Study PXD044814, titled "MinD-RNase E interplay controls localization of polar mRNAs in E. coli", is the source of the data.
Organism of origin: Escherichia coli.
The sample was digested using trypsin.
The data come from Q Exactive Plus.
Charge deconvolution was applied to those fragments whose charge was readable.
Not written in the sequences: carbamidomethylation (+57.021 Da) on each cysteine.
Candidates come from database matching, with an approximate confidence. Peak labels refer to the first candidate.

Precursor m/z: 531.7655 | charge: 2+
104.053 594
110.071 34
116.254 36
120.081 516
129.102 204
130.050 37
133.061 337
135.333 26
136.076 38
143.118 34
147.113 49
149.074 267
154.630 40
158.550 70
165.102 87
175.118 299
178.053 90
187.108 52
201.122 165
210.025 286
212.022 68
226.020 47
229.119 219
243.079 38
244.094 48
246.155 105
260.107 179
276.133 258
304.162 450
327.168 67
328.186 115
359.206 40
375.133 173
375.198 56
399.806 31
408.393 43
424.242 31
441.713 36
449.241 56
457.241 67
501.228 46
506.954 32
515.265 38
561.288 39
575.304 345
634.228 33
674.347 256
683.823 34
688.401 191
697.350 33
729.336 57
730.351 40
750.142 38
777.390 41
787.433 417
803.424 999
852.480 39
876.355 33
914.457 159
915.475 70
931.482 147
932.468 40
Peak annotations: 175.12 (y1), 246.16 (y2), 375.20 (y3), 575.30 (y5), 688.40 (y6), 803.42 (y7), 931.48 (y8), 260.11 (b2), 375.13 (b3), 914.46 (y8-NH3), 457.24 (y8-H2O^2+), 243.08 (b2-NH3), 104.05 (Imm-M)
Leading candidate: MQDLSLEAR [99%]
PTMs: none; Formula: C43H75N13O16S; Matched intensity: 39%; Bond coverage: 7 of 8; Protein match: Protein SlyX (slyX, P0A8R6); Protein's organism: Escherichia coli